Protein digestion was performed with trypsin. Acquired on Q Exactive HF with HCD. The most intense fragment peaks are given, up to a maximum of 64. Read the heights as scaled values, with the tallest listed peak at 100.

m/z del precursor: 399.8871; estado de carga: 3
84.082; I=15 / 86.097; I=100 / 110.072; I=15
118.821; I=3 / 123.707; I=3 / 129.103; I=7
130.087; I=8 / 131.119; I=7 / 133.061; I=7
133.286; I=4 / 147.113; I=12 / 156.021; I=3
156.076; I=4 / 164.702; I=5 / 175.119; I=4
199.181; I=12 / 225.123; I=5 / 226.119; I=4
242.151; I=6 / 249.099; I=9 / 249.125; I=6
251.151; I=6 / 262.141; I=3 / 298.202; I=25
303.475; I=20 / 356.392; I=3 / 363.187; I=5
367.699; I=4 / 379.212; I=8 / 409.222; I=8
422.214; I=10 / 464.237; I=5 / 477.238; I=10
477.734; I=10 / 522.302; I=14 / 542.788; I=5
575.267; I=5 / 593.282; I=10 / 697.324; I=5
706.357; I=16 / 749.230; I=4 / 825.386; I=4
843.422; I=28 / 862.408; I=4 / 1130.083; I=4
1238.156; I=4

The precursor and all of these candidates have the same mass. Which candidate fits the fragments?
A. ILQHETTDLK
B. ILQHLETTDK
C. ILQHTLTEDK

Best fit: B

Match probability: 0.98
Assignments: 84.082: imm. K-NH3; 86.097: imm. L/I; 110.072: imm. H; 129.103: y1-H2O; 130.087: y1-NH3; 147.113: y1; 199.181: a2; 242.151: int LQ; 251.151: int HL; 262.141: y2; 363.187: y3; 379.212: int LQH; 422.214: y7 2+; 464.237: y4; 477.238: y8-H2O 2+; 477.734: y8-NH3 2+; 542.788: y9 2+; 575.267: y5-H2O; 593.282: y5; 706.357: y6; 843.422: y7